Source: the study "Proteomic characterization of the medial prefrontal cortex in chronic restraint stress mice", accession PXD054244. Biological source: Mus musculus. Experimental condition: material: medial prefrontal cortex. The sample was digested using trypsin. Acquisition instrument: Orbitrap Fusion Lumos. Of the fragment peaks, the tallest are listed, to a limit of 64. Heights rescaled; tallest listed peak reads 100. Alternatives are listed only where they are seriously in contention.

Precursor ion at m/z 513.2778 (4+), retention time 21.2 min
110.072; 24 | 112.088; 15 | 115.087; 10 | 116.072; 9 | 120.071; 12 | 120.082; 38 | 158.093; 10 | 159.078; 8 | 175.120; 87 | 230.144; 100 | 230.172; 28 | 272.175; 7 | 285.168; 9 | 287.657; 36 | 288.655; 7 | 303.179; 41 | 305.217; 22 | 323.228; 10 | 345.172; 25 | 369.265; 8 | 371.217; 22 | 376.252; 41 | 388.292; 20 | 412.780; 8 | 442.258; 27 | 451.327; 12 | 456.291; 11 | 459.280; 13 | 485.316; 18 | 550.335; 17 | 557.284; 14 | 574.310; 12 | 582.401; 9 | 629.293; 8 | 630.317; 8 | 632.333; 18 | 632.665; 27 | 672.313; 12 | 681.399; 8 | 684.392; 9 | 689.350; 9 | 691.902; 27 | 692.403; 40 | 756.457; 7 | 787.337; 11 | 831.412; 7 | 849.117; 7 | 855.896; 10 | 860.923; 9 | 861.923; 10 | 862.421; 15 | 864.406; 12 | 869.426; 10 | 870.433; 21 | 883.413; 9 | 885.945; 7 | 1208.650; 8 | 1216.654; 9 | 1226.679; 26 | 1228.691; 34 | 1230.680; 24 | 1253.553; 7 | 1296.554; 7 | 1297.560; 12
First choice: (tmtpro)-K(tmtpro)SSTSFDDDAGRR, probability 0.99
Molecular formula: C73[13C]14H142N22[15N]4O30
Precursor mass error: +4.1 ppm
Intensity explained: 44%
Cleavages seen: 8 of 12
Organism: Mus musculus
Measured neutral mass: 2049.082 Da
Assignments: 112.088 immonium R-NH3 | 120.082 immonium F | 158.093 y1-NH3 | 175.120 y1 | 230.144 y4 2+ | 285.168 AGR internal | 287.657 y5 2+ | 305.217 tag ion | 345.172 y6 2+ | 369.265 b1 2+ | 371.217 y3-NH3 | 412.780 b2 2+ | 442.258 y4-NH3 | 456.291 b3 2+ | 459.280 y4 | 550.335 b5 2+ | 557.284 y5-NH3 | 574.310 y5 | 672.313 y6-NH3 | 787.337 y7-NH3 | 1296.554 y12-NH3